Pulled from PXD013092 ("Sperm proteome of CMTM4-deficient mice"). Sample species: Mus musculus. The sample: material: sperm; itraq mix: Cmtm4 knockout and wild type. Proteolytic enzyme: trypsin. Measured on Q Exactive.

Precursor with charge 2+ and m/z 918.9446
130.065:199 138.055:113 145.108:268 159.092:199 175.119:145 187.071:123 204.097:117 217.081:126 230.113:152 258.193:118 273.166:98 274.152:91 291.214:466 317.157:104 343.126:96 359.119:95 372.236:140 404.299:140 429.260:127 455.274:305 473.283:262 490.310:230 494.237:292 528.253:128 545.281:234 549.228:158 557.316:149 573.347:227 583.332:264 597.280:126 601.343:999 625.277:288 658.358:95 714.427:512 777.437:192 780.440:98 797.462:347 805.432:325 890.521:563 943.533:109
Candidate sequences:
1) (+144.10)-LNTQITQWSGSTDGNA (confidence 0.90)
Modified residues: an iTRAQ 4-plex tag on the N-terminus | Formula: C74[13C]3H121N22[15N]O29 | Theoretical neutral mass: 1835.8772 Da | Precursor error: -1.4 ppm | Backbone bonds with an ion: 7 of 15 | Organism: Mus musculus | Precursor neutral mass: 1835.875 Da | Order not fixed by the main ion series: T6-Q7, W8-G14, N15-A16
Matched peaks:
ion	m/z
cleaved tag	145.108
imm. W	159.092
y2-NH3	187.071
y2	204.097
int TD	217.081
int TQ	230.113
b1	258.193
y4-NH3	359.119
b2	372.236
b3-H2O	455.274
b3	473.283
a4	573.347
b4-H2O	583.332
b4	601.343
b5	714.427
b6-H2O	797.462
b7	943.533